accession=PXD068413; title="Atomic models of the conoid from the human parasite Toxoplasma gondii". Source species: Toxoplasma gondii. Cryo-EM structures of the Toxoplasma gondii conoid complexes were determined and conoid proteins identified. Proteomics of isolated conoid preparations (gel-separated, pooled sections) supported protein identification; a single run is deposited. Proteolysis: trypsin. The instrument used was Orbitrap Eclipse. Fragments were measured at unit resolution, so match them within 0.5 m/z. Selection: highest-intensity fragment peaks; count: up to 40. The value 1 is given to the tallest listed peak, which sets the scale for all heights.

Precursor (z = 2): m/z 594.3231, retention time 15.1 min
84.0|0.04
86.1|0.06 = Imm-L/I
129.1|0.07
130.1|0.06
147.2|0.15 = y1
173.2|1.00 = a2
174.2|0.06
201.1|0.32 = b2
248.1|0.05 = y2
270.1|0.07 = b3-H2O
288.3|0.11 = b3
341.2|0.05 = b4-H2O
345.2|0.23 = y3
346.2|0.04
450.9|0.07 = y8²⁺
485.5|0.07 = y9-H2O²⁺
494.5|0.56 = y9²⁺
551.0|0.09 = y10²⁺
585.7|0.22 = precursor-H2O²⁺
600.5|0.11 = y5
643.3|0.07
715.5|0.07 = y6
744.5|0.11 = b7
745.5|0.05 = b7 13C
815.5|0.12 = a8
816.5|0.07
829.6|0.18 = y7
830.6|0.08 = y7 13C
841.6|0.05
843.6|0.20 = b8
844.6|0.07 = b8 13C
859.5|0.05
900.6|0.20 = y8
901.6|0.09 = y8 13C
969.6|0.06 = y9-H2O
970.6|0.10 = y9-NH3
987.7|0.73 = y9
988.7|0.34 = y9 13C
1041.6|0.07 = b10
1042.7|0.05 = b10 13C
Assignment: SLSANDRVPTK (prob. 99%)
Modified residues: none
Elemental formula: C49H86N16O18
Calculated monoisotopic mass: 1186.6306 Da
Bond coverage: 10 of 10
Species: Toxoplasma gondii
Observed mass: 1186.632 Da
Order taken from the database: none